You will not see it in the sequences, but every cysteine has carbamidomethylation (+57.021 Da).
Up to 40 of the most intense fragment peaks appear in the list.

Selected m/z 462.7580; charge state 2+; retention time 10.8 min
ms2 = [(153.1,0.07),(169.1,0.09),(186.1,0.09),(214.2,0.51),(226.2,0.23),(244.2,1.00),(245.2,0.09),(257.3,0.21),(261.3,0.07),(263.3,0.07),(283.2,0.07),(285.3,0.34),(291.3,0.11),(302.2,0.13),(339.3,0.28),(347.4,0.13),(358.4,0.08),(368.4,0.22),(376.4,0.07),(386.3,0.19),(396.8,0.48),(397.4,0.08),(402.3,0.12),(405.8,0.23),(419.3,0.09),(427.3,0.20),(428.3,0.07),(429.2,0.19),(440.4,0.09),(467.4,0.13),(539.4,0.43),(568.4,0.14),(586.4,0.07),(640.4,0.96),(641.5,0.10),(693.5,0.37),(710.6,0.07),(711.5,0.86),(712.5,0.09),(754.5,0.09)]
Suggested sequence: GGVATVTGEK(+6.02)
Reliability: high, 99%
Mods: a heavy SILAC label on K10; Molecular formula: C32[13C]6H67N11O15; Calculated mass: 923.5019 Da; Mass error: -0.5 ppm; Matched intensity: 59%; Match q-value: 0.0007; Order not fixed by the main ion series: G8-E9
Identified fragments:
ion	m/z
y1	153.1
a3	186.1
b3	214.2
a4	257.3
y5-H2O^2+	261.3
b4	285.3
y3	339.3
a5	358.4
b5-H2O	368.4
b5	386.3
y8^2+	405.8
y4	440.4
b6-H2O	467.4
y5	539.4
b7-H2O	568.4
b7	586.4
y6	640.4
y6 isotope	641.5
y7	711.5
y7 isotope	712.5
b9-H2O	754.5

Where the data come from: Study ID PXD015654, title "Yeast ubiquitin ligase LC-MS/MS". The biological material was derived from Saccharomyces cerevisiae. Sample conditions: material: cells; medium: synthetic complete medium (SILAC light/heavy); time: early logarithmic phase. Protease: trypsin. Acquisition details: instrument LTQ Orbitrap Velos, fragmentation CID. Expect fragment mass errors of up to 0.5 m/z.